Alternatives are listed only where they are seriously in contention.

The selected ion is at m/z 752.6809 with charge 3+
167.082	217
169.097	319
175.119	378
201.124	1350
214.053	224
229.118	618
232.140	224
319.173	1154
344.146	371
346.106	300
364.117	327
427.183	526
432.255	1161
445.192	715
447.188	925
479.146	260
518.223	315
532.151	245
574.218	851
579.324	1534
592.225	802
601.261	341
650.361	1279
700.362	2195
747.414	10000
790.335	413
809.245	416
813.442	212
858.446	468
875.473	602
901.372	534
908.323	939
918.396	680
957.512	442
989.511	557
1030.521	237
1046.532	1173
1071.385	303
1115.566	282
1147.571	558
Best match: DLDTM[Oxidation]PSFDATGNQPAFLSGR (confidence 0.99)
Share of listed intensity explained: 75%; Cleavages seen: 14 of 20; Protein: Polyketide synthase protein (SMACR_07685, A0A8S8ZY07); Residues: 169-189; Taxon: Sordaria macrospora; Residues the ladder does not order: D1-L2, P6-T11
Fragment assignments: 747.414 y(7) | 579.324 y(5) | 201.124 a(2) | 650.361 y(6) | 1046.532 y(10) | 432.255 y(4) | 319.173 y(3) | 447.188 PSFD internal | 574.218 b(5)-H2O | 592.225 b(5) | 445.192 b(4) | 229.118 b(2) | 875.473 y(8) | 989.511 y(9) | 427.183 b(4)-H2O | 858.446 y(8)-NH3 | 175.119 y(1) | 344.146 b(3) | 364.117 DTM[Oxidation] internal | 169.097 PA internal | 518.223 PSFDA internal | 346.106 DTM[Oxidation]-H2O internal | 232.140 y(2)

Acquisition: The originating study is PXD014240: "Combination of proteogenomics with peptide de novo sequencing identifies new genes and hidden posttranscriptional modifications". Biological source: Sordaria macrospora. Experimental condition: strain: R19027 (wild type); genotype: wild type; genome: PRJNA391581; material: mycelium; time: 7 days; medium: BMM liquid medium; method: trypsin digestion, pH 8. The peptides result from digestion with trypsin.